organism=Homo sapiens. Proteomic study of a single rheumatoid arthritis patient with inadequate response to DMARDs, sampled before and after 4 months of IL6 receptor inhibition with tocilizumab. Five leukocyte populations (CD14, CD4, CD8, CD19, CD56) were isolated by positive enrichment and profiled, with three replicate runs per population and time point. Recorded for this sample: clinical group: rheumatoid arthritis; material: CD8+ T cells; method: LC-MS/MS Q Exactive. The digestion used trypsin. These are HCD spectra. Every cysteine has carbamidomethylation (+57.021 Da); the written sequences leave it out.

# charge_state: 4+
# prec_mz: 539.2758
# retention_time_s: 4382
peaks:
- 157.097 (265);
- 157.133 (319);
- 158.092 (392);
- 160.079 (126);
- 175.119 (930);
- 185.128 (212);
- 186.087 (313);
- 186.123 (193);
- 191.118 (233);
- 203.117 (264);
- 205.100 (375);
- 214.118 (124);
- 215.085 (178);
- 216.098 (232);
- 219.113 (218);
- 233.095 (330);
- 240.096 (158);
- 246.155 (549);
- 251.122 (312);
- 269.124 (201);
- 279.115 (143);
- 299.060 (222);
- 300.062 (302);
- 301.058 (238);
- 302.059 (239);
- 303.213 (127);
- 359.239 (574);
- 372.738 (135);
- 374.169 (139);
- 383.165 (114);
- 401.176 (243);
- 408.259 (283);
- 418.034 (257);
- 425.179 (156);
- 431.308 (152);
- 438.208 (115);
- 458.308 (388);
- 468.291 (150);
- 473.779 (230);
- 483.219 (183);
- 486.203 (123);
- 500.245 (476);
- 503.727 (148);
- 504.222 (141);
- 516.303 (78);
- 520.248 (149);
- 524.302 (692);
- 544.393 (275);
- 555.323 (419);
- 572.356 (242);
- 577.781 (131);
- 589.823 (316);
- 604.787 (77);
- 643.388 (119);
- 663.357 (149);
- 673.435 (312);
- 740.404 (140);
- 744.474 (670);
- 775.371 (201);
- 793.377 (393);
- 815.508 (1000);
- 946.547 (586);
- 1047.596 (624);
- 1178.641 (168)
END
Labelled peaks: y1+ 175.119, y2+ 303.213, y3+ 431.308, y4+ 544.393, y5+ 673.435, y6+ 744.474, y6++ 372.738, y7+ 815.508, y7++ 408.259, y8+ 946.547, y8++ 473.779, y9+ 1047.596, y9++ 524.302, y10+ 1178.641, y10++ 589.823, y11++ 663.357, b2+ 186.087, b4+ 401.176, b5+ 500.245, b3-H2O+ 269.124, b4-H2O+ 383.165, b5-NH3+ 483.219, a2+ 158.092, int NV-CO 186.123, int AF-CO 191.118, int MT-CO 205.100, int NV 214.118, int MT-H2O 215.085, int TN 216.098, int AF 219.113, int MT 233.095, int FM-CO 251.122, int FM 279.115
Top candidate: NATNVEQAFMTMAAEIKKR picked at isotope +1
P(correct): 90%
PTMs: none
Source protein: Ras-related protein Rab-1B (RAB1B, Q9H0U4)
Location: 154-172
Precursor neutral mass: 2153.074 Da (M+1 peak)